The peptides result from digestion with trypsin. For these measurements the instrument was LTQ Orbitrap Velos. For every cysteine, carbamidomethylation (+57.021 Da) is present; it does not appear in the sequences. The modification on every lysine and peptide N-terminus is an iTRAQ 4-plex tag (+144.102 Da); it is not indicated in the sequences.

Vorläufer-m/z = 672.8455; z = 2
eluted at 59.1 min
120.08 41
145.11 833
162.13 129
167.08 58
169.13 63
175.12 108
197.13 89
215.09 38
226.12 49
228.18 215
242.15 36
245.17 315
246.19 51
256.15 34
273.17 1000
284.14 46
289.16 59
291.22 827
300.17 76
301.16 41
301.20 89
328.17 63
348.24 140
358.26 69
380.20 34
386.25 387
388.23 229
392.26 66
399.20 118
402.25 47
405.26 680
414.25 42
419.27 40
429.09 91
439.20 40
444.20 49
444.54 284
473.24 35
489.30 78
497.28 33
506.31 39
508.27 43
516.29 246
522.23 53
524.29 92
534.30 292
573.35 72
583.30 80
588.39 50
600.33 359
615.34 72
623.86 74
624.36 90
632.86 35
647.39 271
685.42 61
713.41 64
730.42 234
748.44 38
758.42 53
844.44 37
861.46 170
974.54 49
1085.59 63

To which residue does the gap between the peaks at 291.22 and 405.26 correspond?
The two peaks differ by 114.04; this matches asparagine (N), residue mass 114.04.

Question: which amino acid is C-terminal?
Lysine, written K.

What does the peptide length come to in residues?
Number of residues: 8.

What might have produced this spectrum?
{"QLMT(+79.97)LENK": "99%"}

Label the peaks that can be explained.
b1 (273.17), tag ion (145.11), y1 (291.22), y2 (405.26), b2 (386.25), b4-H3PO4 (600.33), a1 (245.17), y3 (534.30), y4 (647.39), y3-H2O (516.29), y5-H3PO4 (730.42), y2-NH3 (388.23), y6-H3PO4 (861.46), parent-H3PO4++ iso1 (624.36), a3 (489.30), parent-H3PO4++ (623.86), a2 (358.26), b5-H3PO4 (713.41), y7-H3PO4 (974.54)